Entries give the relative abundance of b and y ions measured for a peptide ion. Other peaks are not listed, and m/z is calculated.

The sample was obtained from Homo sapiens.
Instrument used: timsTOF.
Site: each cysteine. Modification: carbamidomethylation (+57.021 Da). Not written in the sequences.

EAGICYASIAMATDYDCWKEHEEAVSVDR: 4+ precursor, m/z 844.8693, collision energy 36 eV
258.108 Th / 360 <b3>
646.352 Th / 234 <y6>
649.820 Th / 457 <y11^2>
765.324 Th / 251 <b7>
961.921 Th / 320 <y15^2>
1019.434 Th / 486 <y16^2>
1036.477 Th / 491 <b10>
1041.496 Th / 166 <y9>
1105.476 Th / 474 <y18^2>
1170.997 Th / 383 <y19^2>
1206.515 Th / 560 <y20^2>
1298.634 Th / 1000 <y11>

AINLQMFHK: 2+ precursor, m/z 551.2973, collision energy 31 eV
284.172 Th / 266 <y2>
299.171 Th / 456 <b3>
412.255 Th / 130 <b4>
431.240 Th / 303 <y3>
540.314 Th / 298 <b5>
562.281 Th / 326 <y4>
671.354 Th / 341 <b6>
690.339 Th / 494 <y5>
803.423 Th / 163 <y6>
818.423 Th / 125 <b7>
917.466 Th / 1000 <y7>
955.482 Th / 105 <b8>
1030.550 Th / 88 <y8>

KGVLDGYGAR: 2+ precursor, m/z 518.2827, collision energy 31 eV
285.192 Th / 805 <b3>
303.178 Th / 308 <y3>
398.276 Th / 585 <b4>
513.303 Th / 962 <b5>
523.262 Th / 667 <y5>
638.289 Th / 541 <y6>
733.388 Th / 220 <b7>
751.373 Th / 472 <y7>
790.409 Th / 421 <b8>
850.442 Th / 352 <y8>
861.446 Th / 459 <b9>
907.463 Th / 1000 <y9>

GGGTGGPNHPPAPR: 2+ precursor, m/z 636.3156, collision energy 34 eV
440.262 Th / 286 <y4>
537.314 Th / 1000 <y5>
674.373 Th / 643 <y6>
735.317 Th / 447 <b9>
885.469 Th / 827 <y8>
942.490 Th / 310 <y9>
999.512 Th / 411 <y10>
1000.460 Th / 351 <b12>
1157.581 Th / 196 <y12>

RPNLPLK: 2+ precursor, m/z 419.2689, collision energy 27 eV
260.197 Th / 234 <y2>
357.250 Th / 91 <y3>
368.204 Th / 206 <b3>
470.334 Th / 145 <y4>
481.288 Th / 1000 <b4>
578.341 Th / 229 <b5>
584.377 Th / 173 <y5>
681.429 Th / 245 <y6>
691.425 Th / 333 <b6>

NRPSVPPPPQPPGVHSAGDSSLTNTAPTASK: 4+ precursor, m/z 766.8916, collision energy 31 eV
326.182 Th / 817 <b6^2>
374.709 Th / 1000 <b7^2>
395.209 Th / 419 <y8^2>
423.235 Th / 410 <b8^2>
445.733 Th / 195 <y9^2>
455.236 Th / 174 <b4>
471.761 Th / 470 <b9^2>
502.275 Th / 141 <y10^2>
503.282 Th / 138 <y5>
535.791 Th / 266 <b10^2>
545.791 Th / 470 <y11^2>
554.305 Th / 955 <b5>
574.320 Th / 287 <y6>
584.317 Th / 240 <b11^2>
651.357 Th / 243 <b6>
675.331 Th / 401 <y14^2>
675.367 Th / 240 <y7>
710.888 Th / 177 <b14^2>
748.410 Th / 243 <b7>
754.365 Th / 168 <y16^2>
779.418 Th / 162 <b15^2>
789.410 Th / 231 <y8>
845.463 Th / 192 <b8>
890.458 Th / 114 <y9>
949.466 Th / 213 <y20^2>
997.993 Th / 662 <y21^2>
1003.542 Th / 299 <y10>
1031.509 Th / 347 <b21^2>
1062.022 Th / 240 <y22^2>
1070.574 Th / 162 <b10>
1088.051 Th / 129 <b22^2>
1090.574 Th / 186 <y11>
1110.548 Th / 362 <y23^2>
1159.075 Th / 452 <y24^2>
1207.601 Th / 132 <y25^2>
1349.654 Th / 144 <y14>
1420.691 Th / 150 <y15>

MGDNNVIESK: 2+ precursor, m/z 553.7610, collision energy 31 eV
234.145 Th / 425 <y2>
304.096 Th / 586 <b3>
363.187 Th / 801 <y3>
418.139 Th / 462 <b4>
476.271 Th / 1000 <y4>
532.182 Th / 365 <b5>
575.340 Th / 607 <y5>
631.250 Th / 409 <b6>
689.383 Th / 468 <y6>
744.334 Th / 312 <b7>
803.426 Th / 414 <y7>
918.453 Th / 570 <y8>
975.474 Th / 597 <y9>

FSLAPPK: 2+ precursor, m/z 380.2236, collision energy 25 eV
244.166 Th / 399 <y2>
348.192 Th / 680 <b3>
412.255 Th / 680 <y4>
516.282 Th / 1000 <b5>
525.340 Th / 974 <y5>

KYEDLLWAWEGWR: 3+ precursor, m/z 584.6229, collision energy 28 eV
418.220 Th / 1000 <y3>
421.208 Th / 606 <b3>
510.263 Th / 344 <b8^2>
547.262 Th / 284 <y4>
603.303 Th / 317 <b9^2>
649.319 Th / 623 <b5>
667.824 Th / 470 <b10^2>
733.342 Th / 328 <y5>
762.403 Th / 240 <b6>
804.379 Th / 301 <y6>
948.483 Th / 284 <b7>
990.458 Th / 251 <y7>
1019.520 Th / 191 <b8>

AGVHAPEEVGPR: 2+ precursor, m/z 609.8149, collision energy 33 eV
365.193 Th / 717 <b4>
428.262 Th / 508 <y4>
436.230 Th / 683 <b5>
662.326 Th / 483 <b7>
686.347 Th / 458 <y6>
783.400 Th / 1000 <y7>
854.437 Th / 817 <y8>
991.496 Th / 225 <y9>

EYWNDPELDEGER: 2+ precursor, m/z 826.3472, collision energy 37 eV
293.113 Th / 275 <b2>
304.162 Th / 176 <y2>
361.183 Th / 313 <y3>
479.193 Th / 158 <b3>
490.226 Th / 298 <y4>
593.235 Th / 246 <b4>
605.253 Th / 135 <y5>
708.262 Th / 446 <b5>
718.337 Th / 166 <y6>
805.315 Th / 342 <b6>
847.379 Th / 155 <y7>
934.358 Th / 145 <b7>
944.432 Th / 1000 <y8>
1047.442 Th / 130 <b8>
1059.459 Th / 187 <y9>
1162.469 Th / 212 <b9>
1173.502 Th / 456 <y10>
1359.581 Th / 130 <y11>

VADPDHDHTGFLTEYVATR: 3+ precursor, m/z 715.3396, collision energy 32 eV
276.167 Th / 149 <y2>
286.140 Th / 72 <b3>
347.204 Th / 140 <y3>
420.217 Th / 281 <y7^2>
444.186 Th / 310 <b8^2>
446.272 Th / 452 <y4>
494.710 Th / 113 <b9^2>
498.219 Th / 76 <b5>
523.220 Th / 177 <b10^2>
550.293 Th / 208 <y9^2>
578.803 Th / 207 <y10^2>
596.755 Th / 371 <b11^2>
609.336 Th / 1000 <y5>
629.327 Th / 133 <y11^2>
635.278 Th / 168 <b6>
653.297 Th / 406 <b12^2>
697.857 Th / 208 <y12^2>
703.820 Th / 349 <b13^2>
738.378 Th / 481 <y6>
750.305 Th / 220 <b7>
755.370 Th / 269 <y13^2>
768.342 Th / 286 <b14^2>
823.900 Th / 124 <y14^2>
839.426 Th / 205 <y7>
849.873 Th / 447 <b15^2>
881.413 Th / 184 <y15^2>
887.364 Th / 98 <b8>
899.408 Th / 107 <b16^2>
929.940 Th / 234 <y16^2>
952.510 Th / 375 <y8>
987.453 Th / 340 <y17^2>
988.412 Th / 162 <b9>
1022.972 Th / 382 <y18^2>
1099.578 Th / 203 <y9>
1156.600 Th / 103 <y10>
1192.502 Th / 109 <b11>
1257.647 Th / 131 <y11>
1305.586 Th / 63 <b12>
1394.706 Th / 78 <y12>
1509.733 Th / 98 <y13>

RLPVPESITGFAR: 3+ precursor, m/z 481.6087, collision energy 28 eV
367.245 Th / 259 <b3>
390.224 Th / 243 <b7^2>
393.224 Th / 175 <y3>
450.246 Th / 167 <y4>
466.314 Th / 1000 <b4>
489.256 Th / 209 <y9^2>
551.294 Th / 942 <y5>
599.335 Th / 94 <b11^2>
664.378 Th / 203 <y6>
692.409 Th / 98 <b6>
751.410 Th / 245 <y7>
779.441 Th / 263 <b7>
880.452 Th / 86 <y8>
892.525 Th / 225 <b8>
977.505 Th / 141 <y9>
1050.594 Th / 145 <b10>

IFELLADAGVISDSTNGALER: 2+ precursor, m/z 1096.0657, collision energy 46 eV
304.162 Th / 523 <y2>
390.202 Th / 461 <b3>
417.246 Th / 738 <y3>
503.286 Th / 1000 <b4>
545.304 Th / 708 <y5>
616.370 Th / 477 <b5>
659.347 Th / 223 <y6>
687.408 Th / 208 <b6>
760.395 Th / 677 <y7>
802.435 Th / 800 <b7>
847.427 Th / 308 <y8>
873.472 Th / 315 <b8>
930.493 Th / 261 <b9>
962.454 Th / 631 <y9>
1029.562 Th / 485 <b10>
1049.486 Th / 554 <y10>
1142.646 Th / 516 <b11>
1162.570 Th / 600 <y11>
1261.638 Th / 423 <y12>
1318.660 Th / 677 <y13>
1389.697 Th / 331 <y14>